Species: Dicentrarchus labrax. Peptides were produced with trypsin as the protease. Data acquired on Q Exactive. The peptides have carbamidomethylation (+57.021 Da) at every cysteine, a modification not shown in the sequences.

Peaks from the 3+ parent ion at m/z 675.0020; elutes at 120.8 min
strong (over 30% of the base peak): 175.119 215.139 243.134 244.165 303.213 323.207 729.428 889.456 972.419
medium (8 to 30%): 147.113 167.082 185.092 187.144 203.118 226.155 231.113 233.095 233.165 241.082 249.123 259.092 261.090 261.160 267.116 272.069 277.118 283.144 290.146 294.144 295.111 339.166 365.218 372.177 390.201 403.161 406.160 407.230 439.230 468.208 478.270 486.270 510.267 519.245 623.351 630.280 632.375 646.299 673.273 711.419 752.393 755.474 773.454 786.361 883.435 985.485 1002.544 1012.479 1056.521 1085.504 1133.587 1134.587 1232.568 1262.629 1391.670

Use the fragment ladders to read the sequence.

With a charge of 3+, the precursor at m/z 675.0020 amounts to 2021.984 Da as a neutral molecule.

Starting from water plus a proton (19.018), the y series reads from the C-terminus:
y1 147.113: +128.095 = K
y2 244.165: +97.052 = P
y3 407.230: +163.065 = Y
y5 632.375: +225.145 = a gap, perhaps K + P
y6 729.428: +97.053 = P
y7 889.456: +160.028 = C(+57.02)
y8 1002.544: +113.088 = L/I
y9 1133.587: +131.043 = M
y10 1262.629: +129.042 = E
y11 1391.670: +129.041 = E
Subtract the last y ion from the whole peptide (MH+): 631.32 = an open gap

For the b series, read from the N-terminus and start from a proton (1.007):
b2 243.134: +242.127 = a gap, perhaps E + L/I, or K + N
b3 372.177: +129.043 = E
b4 519.245: +147.068 = F

Between the cleavages of b 519.245 and y 1391.670, by the precursor mass: 113.08 = L/I

Reading, N- to C-terminus: [242.127 Da]EFLEEMLCP[225.145 Da]YPK (unresolved stretches are given as masses). L = Leu or Ile.

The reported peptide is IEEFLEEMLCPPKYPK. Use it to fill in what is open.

IE accounts for the 242.127 gap (calc. 242.127).
PK accounts for the 225.145 gap (calc. 225.148).
The peptide's calculated mass is 2021.984 Da.

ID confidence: 0.99
Identified fragments: y1 147.113; a2 215.139; y2-H2O 226.155; b2 243.134; y2 244.165; internal-PPK 323.207; y6^2 365.218; b3 372.177; y3-NH3 390.201; internal-EEF 406.160; y3 407.230; internal-PPKY 486.270; b4 519.245; y5 632.375; y6 729.428; y7 889.456; y8 1002.544; y9 1133.587; y9 M+1 1134.587; y10 1262.629; y11 1391.670